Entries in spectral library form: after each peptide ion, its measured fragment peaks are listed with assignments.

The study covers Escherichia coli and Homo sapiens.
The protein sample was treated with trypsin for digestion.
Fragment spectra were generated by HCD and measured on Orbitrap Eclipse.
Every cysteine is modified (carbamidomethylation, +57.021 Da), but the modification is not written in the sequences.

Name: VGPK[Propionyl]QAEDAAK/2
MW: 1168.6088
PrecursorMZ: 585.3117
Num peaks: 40
110.071 11
129.102 15 a2
133.043 19
136.076 11
140.107 13
147.113 16 y1
175.119 47
205.097 9
233.092 10
262.151 9
271.177 16 y3-H2O
279.080 15
288.203 13
289.187 10 y3
296.106 100
298.103 32
298.213 13
324.101 24
339.203 13
425.262 12
453.144 26
455.143 15
507.267 80 y9 2+
512.294 27
535.778 30 y10 2+
553.273 10
575.754 15
576.249 20
583.331 39
604.293 16 y6
714.370 27
715.374 34
716.373 44
732.351 19 y7
827.402 12
843.413 32
844.415 55
845.416 85
916.472 13 y8
1008.478 17
Conf.: high, 90%